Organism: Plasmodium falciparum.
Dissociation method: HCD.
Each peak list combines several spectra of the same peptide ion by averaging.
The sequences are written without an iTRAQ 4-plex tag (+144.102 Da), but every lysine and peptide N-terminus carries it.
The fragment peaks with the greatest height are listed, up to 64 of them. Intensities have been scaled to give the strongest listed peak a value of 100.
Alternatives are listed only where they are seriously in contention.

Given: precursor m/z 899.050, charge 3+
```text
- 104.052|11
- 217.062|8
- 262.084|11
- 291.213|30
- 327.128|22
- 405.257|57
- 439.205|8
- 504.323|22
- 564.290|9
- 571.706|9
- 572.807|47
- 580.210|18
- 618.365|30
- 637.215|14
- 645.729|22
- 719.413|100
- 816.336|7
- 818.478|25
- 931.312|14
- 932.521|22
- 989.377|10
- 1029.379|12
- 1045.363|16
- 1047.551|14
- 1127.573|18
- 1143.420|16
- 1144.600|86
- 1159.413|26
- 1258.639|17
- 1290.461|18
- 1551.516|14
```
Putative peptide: YMM[Oxidation]DDDNNMM[Oxidation]NPDNVTNVNK
Certainty: leaning, 80%
Runners-up: YM[Oxidation]MDDDNNMM[Oxidation]NPDNVTNVNK, doubtful, 10%; YMM[Oxidation]DDDNNM[Oxidation]MNPDNVTNVNK, doubtful, 5%
Localization is not certain.
Identified fragments, taking the likeliest candidate: imm. M = 104.052, int. M[Oxidation]N = 262.084, y1 = 291.213, int. NPD = 327.128, y2 = 405.257, b2 = 439.205, y3 = 504.323, y9-NH3++ = 564.290, y9++ = 572.807, y4 = 618.365, y5 = 719.413, y6 = 818.478, b6 = 931.312, y7 = 932.521, b7 = 1045.363, y8 = 1047.551, y9-NH3 = 1127.573, y9 = 1144.600, b8 = 1159.413, y10 = 1258.639, b9 = 1290.461, b11 = 1551.516